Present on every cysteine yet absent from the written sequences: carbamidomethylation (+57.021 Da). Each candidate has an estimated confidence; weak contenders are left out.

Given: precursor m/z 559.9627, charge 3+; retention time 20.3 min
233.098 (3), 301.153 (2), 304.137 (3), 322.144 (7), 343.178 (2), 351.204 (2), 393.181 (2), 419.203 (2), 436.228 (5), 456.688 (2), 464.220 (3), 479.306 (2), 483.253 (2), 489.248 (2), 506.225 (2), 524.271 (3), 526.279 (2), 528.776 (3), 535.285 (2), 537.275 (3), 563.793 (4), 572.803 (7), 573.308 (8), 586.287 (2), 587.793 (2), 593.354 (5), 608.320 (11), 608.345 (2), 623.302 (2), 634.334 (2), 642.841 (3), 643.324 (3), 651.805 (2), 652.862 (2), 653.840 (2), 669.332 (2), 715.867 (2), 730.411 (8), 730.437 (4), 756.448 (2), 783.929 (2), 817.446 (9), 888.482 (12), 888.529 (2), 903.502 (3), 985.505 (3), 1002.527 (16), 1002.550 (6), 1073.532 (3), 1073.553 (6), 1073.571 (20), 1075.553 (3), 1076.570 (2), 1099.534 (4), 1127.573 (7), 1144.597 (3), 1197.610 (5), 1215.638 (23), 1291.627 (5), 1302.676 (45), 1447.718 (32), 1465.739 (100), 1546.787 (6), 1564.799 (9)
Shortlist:
1. LVYSAAANASHNKGFK (0.99)
Elemental formula: C75H116N22O22; Theoretical neutral mass: 1676.8635 Da; Precursor error: +1.7 ppm; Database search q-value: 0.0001; Source protein: Large ribosomal subunit protein uL22c (rpl22, P56795); Protein positions: 60-75; Organism: Arabidopsis thaliana; Observed mass: 1676.866 Da; Stretches of unproven order: G14-K16
Ions assigned: 351.204 -> y3+; 479.306 -> y4+; 593.354 -> y5+; 730.411 -> y6+; 817.446 -> y7+; 888.482 -> y8+; 1002.527 -> y9+; 1073.553 -> y10+; 537.275 -> y10++; 1144.597 -> y11+; 572.803 -> y11++; 1215.638 -> y12+; 608.320 -> y12++; 1302.676 -> y13+; 1465.739 -> y14+; 489.248 -> y14+++; 1564.799 -> y15+; 436.228 -> y8-NH3++; 985.505 -> y9-NH3+; 528.776 -> y10-NH3++; 1127.573 -> y11-NH3+; 563.793 -> y11-H2O++; 1197.610 -> y12-H2O+; 642.841 -> y13-H2O++; 643.324 -> y13-NH3++; 1447.718 -> y14-H2O+; 1546.787 -> y15-H2O+; 301.153 -> internal SAAA; 322.144 -> internal YSA; 393.181 -> internal YSAA; 573.308 -> y11++ M+1

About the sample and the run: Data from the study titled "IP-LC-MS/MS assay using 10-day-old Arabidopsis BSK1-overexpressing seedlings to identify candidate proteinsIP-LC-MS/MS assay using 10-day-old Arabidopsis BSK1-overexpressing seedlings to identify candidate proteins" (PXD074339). The specimen is from Arabidopsis thaliana. Protease for the digest: trypsin. Mass spectrometer: timsTOF Pro. Fragmentation method: CID.